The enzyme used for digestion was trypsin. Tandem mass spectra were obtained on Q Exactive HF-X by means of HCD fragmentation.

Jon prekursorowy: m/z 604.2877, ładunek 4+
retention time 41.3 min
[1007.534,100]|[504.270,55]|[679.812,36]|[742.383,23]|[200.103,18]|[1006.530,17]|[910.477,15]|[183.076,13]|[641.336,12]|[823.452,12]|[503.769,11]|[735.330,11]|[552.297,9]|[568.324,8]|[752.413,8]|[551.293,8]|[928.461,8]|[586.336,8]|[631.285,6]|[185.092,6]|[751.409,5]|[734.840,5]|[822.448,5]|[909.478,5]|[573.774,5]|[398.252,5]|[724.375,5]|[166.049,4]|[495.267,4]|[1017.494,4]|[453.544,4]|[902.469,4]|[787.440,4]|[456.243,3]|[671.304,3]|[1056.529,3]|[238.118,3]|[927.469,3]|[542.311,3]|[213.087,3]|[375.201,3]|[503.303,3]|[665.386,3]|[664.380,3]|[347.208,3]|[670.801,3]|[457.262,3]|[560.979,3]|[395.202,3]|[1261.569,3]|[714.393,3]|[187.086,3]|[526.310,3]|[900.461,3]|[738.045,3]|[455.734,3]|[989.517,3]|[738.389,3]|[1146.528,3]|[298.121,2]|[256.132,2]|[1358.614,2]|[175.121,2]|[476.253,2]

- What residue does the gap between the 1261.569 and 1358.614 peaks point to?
  It works out to 97.045, which fits proline (P) (residue mass 97.053).

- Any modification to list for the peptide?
  The answer is no.

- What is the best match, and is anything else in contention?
  1. RLQQDTWQPDEDDANRLGEK (firm)

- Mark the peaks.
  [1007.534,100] unassigned|[504.270,55] unassigned|[679.812,36] y12^2+|[742.383,23] b6|[200.103,18] unassigned|[1006.530,17] unassigned|[910.477,15] unassigned|[183.076,13] unassigned|[641.336,12] b5|[823.452,12] unassigned|[503.769,11] unassigned|[735.330,11] y13-17^2+|[552.297,9] unassigned|[568.324,8] unassigned|[752.413,8] unassigned|[551.293,8] unassigned|[928.461,8] b7|[586.336,8] unassigned|[631.285,6] y11^2+|[185.092,6] unassigned|[751.409,5] unassigned|[734.840,5] y13-18^2+|[822.448,5] unassigned|[909.478,5] unassigned|[573.774,5] y10^2+|[398.252,5] b3|[724.375,5] b6-18|[166.049,4] unassigned|[495.267,4] unassigned|[1017.494,4] y9|[453.544,4] y12^3+|[902.469,4] y8|[787.440,4] y7|[456.243,3] unassigned|[671.304,3] y12-17^2+|[1056.529,3] b8|[238.118,3] unassigned|[927.469,3] unassigned|[542.311,3] unassigned|[213.087,3] unassigned|[375.201,3] unassigned|[503.303,3] unassigned|[665.386,3] unassigned|[664.380,3] unassigned|[347.208,3] unassigned|[670.801,3] y12-18^2+|[457.262,3] unassigned|[560.979,3] unassigned|[395.202,3] unassigned|[1261.569,3] y11|[714.393,3] a6|[187.086,3] unassigned|[526.310,3] b4|[900.461,3] unassigned|[738.045,3] unassigned|[455.734,3] b7-18^2+|[989.517,3] unassigned|[738.389,3] unassigned|[1146.528,3] y10|[298.121,2] unassigned|[256.132,2] unassigned|[1358.614,2] y12|[175.121,2] unassigned|[476.253,2] unassigned

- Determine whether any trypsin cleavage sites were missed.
  Missed cleavages: 2; C-terminal to R1 and R16.

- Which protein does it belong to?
  General transcription factor II-I repeat domain-containing protein 1 (Gtf2ird1, Q9JI57), residues 792 to 811.

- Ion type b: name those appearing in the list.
  b3, b4, b5, b6, b7 and b8.

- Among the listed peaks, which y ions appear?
  y7, y8, y9, y10, y11 and y12.